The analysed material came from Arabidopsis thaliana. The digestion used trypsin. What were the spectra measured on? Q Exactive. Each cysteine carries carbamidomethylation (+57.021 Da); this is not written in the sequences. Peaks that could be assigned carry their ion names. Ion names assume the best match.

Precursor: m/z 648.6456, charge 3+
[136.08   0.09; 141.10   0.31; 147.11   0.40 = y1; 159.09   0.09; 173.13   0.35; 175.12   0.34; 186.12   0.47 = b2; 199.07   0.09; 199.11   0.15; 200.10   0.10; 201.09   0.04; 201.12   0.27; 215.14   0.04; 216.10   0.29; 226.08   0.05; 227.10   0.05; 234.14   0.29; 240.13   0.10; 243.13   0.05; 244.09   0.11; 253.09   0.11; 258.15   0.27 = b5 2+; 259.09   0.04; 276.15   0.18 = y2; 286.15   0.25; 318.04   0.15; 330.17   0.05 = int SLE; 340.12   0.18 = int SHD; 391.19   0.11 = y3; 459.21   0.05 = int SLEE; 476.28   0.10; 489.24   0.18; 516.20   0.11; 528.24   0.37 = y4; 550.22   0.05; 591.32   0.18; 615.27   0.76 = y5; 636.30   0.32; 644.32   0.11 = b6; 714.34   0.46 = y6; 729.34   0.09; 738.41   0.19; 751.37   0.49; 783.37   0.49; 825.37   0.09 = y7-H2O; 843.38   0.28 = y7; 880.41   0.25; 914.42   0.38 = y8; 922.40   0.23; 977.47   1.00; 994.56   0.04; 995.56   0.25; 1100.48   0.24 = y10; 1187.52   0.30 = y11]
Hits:
1. GKSLEELSGEAEVSHDEK (prob. 99%)
Modifications: none
Chemical formula: C80H130N22O34
Bond coverage: 13 of 17
Observed mass: 1942.915 Da
Order not shown by the fragments: G1-K2, S3-E5, G9-E10